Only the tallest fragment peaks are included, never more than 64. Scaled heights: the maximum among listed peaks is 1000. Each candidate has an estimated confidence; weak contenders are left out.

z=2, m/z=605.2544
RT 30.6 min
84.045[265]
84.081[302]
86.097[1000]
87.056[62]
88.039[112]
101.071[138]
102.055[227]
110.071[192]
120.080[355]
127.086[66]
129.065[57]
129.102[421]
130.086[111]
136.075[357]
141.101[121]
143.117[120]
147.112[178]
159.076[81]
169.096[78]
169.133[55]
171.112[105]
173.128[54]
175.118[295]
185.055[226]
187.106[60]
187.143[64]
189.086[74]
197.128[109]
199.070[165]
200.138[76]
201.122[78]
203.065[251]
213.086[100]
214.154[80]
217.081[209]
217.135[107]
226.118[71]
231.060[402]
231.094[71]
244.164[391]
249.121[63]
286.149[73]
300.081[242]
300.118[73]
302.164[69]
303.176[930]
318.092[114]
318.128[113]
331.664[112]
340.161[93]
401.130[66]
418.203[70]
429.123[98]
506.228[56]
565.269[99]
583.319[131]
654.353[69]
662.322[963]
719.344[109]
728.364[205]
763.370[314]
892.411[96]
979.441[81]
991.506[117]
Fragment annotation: 175.118 y1 | 303.176 y2 | 418.203 y3 | 565.269 y4 | 662.322 y5 | 331.664 y5^2+ | 763.370 y6 | 892.411 y7 | 979.441 y8 | 231.060 b2 | 318.092 b3 | 286.149 y2-NH3 | 300.081 b3-H2O | 429.123 b4-H2O | 88.039 a1 | 203.065 a2 | 300.118 int(SET-H2O) | 318.128 int(SET) | 84.045 immonium E-H2O | 101.071 immonium Q | 102.055 immonium E | 120.080 immonium F
Suggested sequence: DDSETPFDQR
Confidence in the match: secure
Chemical formula: C49H72N14O22
Calculated monoisotopic mass: 1208.4946 Da
Precursor mass error: -0.3 ppm
Bonds covered: 8 of 9
Order taken from the database: none

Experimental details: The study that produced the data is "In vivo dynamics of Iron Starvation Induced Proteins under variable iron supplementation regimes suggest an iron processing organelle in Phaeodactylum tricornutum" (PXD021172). The biological material was derived from Phaeodactylum tricornutum. Experimental condition: material: cells. Digestion of the proteins employed trypsin. Instrument for these spectra: Q Exactive Plus.